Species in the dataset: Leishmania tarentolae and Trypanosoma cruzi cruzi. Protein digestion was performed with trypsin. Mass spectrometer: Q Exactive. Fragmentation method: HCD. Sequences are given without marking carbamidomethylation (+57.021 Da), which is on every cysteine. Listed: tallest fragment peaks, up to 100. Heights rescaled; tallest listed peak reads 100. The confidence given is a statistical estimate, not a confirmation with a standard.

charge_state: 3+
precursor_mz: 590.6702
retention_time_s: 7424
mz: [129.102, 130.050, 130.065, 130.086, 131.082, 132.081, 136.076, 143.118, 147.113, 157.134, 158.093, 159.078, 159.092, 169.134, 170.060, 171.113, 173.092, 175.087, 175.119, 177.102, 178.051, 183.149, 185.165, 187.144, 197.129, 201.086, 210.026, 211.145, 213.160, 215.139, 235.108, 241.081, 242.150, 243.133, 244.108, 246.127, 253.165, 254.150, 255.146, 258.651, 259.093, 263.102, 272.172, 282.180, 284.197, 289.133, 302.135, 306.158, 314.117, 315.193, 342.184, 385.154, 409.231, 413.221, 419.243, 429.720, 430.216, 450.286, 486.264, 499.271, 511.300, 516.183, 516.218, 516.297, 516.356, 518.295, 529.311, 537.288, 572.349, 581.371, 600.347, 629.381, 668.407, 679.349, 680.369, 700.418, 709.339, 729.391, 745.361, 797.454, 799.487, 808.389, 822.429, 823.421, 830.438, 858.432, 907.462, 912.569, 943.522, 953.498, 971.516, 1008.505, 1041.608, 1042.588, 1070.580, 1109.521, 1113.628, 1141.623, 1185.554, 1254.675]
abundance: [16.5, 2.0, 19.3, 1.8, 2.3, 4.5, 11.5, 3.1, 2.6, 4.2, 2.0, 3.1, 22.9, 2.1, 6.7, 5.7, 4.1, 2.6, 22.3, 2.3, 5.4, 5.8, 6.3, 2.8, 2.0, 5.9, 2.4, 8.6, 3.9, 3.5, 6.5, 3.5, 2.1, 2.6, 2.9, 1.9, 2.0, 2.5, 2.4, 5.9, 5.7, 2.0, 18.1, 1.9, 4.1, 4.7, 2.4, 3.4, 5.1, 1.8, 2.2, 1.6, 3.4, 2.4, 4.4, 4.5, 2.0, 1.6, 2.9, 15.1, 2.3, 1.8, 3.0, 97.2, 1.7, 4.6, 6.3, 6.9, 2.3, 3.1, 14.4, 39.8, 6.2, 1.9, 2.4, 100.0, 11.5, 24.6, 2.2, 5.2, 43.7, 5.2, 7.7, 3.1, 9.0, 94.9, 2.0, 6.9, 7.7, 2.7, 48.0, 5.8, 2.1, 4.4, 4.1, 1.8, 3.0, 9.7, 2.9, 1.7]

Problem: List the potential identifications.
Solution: LRSATAEELVALPLMR
Assignment confidence: 0.99
Could also be: nothing close

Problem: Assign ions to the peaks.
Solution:
700.418 y6
516.297 y4
858.432 b8
971.516 b9
799.487 y7
629.381 y5
729.391 b7
175.119 y1
499.271 y4-NH3
600.347 b6
1141.623 b11
830.438 a8
211.145 internal-LP
943.522 a9
912.569 y8
529.311 b5
185.165 internal-LV-CO
201.086 internal-AE
258.651 y4++
183.149 internal-LP-CO
171.113 internal-VA
259.093 internal-EE
289.133 y2-NH3
429.720 b8++
1042.588 a10
419.243 y3
1070.580 b10
173.092 internal-AT
284.197 internal-LVA
213.160 internal-LV
241.081 internal-EE-H2O
215.139 internal-EL-CO
306.158 y2
159.078 internal-SA
143.118 internal-VA-CO
1113.628 a11
486.264 b9++
953.498 b9-H2O
243.133 internal-EL
302.135 internal-TAE
131.082 internal-SA-CO
511.300 b5-H2O
572.349 a6
342.184 internal-PLM
1041.608 y9
158.093 y1-NH3
253.165 b2-NH3
282.180 internal-ALP
315.193 y5++

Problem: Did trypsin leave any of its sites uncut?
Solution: Missed sites: 1, after R2.